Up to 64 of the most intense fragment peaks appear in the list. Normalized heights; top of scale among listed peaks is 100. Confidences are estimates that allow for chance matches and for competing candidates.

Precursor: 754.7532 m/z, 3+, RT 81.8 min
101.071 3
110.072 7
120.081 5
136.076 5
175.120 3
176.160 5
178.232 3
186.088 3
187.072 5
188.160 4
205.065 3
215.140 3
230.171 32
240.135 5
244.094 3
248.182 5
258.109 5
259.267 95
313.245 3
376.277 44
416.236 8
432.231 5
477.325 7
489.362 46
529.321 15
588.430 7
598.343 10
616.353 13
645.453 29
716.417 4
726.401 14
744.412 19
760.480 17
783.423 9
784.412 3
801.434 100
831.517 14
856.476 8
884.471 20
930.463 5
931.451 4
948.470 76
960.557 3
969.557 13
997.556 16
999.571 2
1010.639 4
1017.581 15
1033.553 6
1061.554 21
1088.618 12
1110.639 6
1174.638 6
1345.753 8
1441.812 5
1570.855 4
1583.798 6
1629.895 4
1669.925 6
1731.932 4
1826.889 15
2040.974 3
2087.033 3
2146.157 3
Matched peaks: 801.434 = b6, 948.470 = b7, 489.362 = y2, 376.277 = y1, 230.171 = intact tag, 645.453 = y4, 1061.554 = b8, 884.471 = b7-CH4SO, 744.412 = b5, 760.480 = y5, 997.556 = b8-CH4SO, 1017.581 = y8, 529.321 = b3, 831.517 = y6, 726.401 = b5-H2O, 616.353 = b4, 1088.618 = y9, 598.343 = b4-H2O, 783.423 = b6-H2O, 416.236 = b2, 588.430 = y3, 1033.553 = a8, 1110.639 = b9-CH4SO, 1174.638 = b9, 187.072 = internal-GE, 258.109 = internal-AGE, 930.463 = b7-H2O, 931.451 = b7-NH3, 716.417 = a5, 784.412 = b6-NH3, 186.088 = internal-QG, 960.557 = y7, 205.065 = internal-GM(ox), 244.094 = internal-ADG, 101.071 = Q immonium, 999.571 = y8-H2O
Putative peptide: (tmt)-GELSQGM(ox)ILAGEADGVLK(tmt)
Est. probability: 0.99
Modifications: a TMT 6/10/11-plex tag on the N-terminus, oxidation on M7 and a TMT 6/10/11-plex tag on K18
Theoretical neutral mass: 2261.2343 Da
Error: +1.5 ppm
Matched intensity: 71%
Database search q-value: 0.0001
Order taken from the database: G1-E2

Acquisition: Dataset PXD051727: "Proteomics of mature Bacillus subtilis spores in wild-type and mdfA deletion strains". The analysed material came from Bacillus subtilis PY79. Sample details: strain: PY79; material: mature spores; extract: high pH reversed-phase peptide fraction; fraction: 3. Peptides were produced with trypsin as the protease. Instrument = Orbitrap Fusion.